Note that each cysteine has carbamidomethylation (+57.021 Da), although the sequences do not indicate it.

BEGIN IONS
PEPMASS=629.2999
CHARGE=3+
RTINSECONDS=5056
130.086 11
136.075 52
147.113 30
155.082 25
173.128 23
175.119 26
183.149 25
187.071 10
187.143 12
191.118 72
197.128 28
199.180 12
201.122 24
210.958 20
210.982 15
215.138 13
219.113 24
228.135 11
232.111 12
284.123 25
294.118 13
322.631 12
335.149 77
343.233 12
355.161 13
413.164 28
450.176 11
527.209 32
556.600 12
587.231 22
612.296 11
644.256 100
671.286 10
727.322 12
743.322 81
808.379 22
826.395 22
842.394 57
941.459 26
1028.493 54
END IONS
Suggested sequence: AFPGEENLSVVVGHDCR
Match confidence: 0.99
Mods: only the fixed ones
Monoisotopic mass: 1884.8788 Da
Precursor mass error: -0.5 ppm
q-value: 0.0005
Measured neutral mass: 1884.878 Da
Fragment matches:
internal-PG	155.082
internal-LS-28	173.128
y1	175.119
internal-GE	187.071
a2	191.118
internal-LS	201.122
b2	219.113
internal-NL	228.135
internal-PGE	284.123
y4(2+)	294.118
y5(2+)	322.631
y2	335.149
internal-PGEE	413.164
y3	450.176
internal-PGEEN	527.209
y15(3+)	556.600
y4	587.231
y5	644.256
y6	743.322
y7	842.394
y8	941.459
y9	1028.493

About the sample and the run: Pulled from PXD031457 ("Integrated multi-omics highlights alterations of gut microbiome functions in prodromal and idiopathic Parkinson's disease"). The sample: organism: human gut metagenome; material: feces. Protease: trypsin. For these measurements the instrument was Q Exactive HF.